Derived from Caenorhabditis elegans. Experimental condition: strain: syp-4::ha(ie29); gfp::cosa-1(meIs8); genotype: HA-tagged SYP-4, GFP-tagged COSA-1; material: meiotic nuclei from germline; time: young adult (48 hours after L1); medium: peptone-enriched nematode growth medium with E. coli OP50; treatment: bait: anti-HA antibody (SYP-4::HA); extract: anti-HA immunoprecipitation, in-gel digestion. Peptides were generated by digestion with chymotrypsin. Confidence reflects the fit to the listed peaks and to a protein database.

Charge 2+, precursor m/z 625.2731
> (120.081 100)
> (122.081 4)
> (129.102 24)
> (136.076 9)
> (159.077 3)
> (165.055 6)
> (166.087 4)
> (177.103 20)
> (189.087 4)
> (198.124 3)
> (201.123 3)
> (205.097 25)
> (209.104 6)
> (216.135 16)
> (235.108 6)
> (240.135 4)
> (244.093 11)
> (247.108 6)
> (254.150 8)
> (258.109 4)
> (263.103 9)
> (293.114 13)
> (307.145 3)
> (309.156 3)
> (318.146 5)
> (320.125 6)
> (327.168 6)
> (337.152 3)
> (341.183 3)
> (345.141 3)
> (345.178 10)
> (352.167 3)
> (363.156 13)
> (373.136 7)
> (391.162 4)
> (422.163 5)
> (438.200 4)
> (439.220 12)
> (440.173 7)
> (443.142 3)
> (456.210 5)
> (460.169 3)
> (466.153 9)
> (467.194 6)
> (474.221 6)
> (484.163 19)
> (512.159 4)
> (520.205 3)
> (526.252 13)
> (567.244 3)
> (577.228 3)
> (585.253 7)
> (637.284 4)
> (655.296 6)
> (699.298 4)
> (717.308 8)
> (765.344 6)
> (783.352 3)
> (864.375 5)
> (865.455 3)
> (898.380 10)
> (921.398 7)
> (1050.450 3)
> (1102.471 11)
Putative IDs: {"FGFDQESKEY": 0.99}
Modifications: none | Chemical formula: C57H76N12O20 | Precursor error: +1.4 ppm | Intensity explained: 63% | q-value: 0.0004 | Species: Caenorhabditis elegans
Annotation:
> (120.081 100) imm. F
> (122.081 4) ?
> (129.102 24) ?
> (136.076 9) imm. Y
> (159.077 3) ?
> (165.055 6) ?
> (166.087 4) ?
> (177.103 20) a2
> (189.087 4) ?
> (198.124 3) int(SK-H2O)
> (201.123 3) ?
> (205.097 25) b2
> (209.104 6) ?
> (216.135 16) int(SK)
> (235.108 6) int(FD-CO)
> (240.135 4) ?
> (244.093 11) int(DQ)
> (247.108 6) ?
> (254.150 8) ?
> (258.109 4) int(QE)
> (263.103 9) int(FD)
> (293.114 13) y2-H2O
> (307.145 3) ?
> (309.156 3) ?
> (318.146 5) ?
> (320.125 6) int(GFD)
> (327.168 6) int(ESK-H2O)
> (337.152 3) ?
> (341.183 3) ?
> (345.141 3) int(QES)
> (345.178 10) int(ESK)
> (352.167 3) b3
> (363.156 13) ?
> (373.136 7) int(DQE)
> (391.162 4) int(FDQ)
> (422.163 5) ?
> (438.200 4) ?
> (439.220 12) y3
> (440.173 7) ?
> (443.142 3) ?
> (456.210 5) ?
> (460.169 3) int(DQES)
> (466.153 9) ?
> (467.194 6) b4
> (474.221 6) int(ESKE)
> (484.163 19) ?
> (512.159 4) ?
> (520.205 3) int(FDQE)
> (526.252 13) y4
> (567.244 3) ?
> (577.228 3) ?
> (585.253 7) ?
> (637.284 4) y5-H2O
> (655.296 6) y5
> (699.298 4) ?
> (717.308 8) ?
> (765.344 6) y6-H2O
> (783.352 3) y6
> (864.375 5) ?
> (865.455 3) ?
> (898.380 10) y7
> (921.398 7) ?
> (1050.450 3) b9-H2O
> (1102.471 11) y9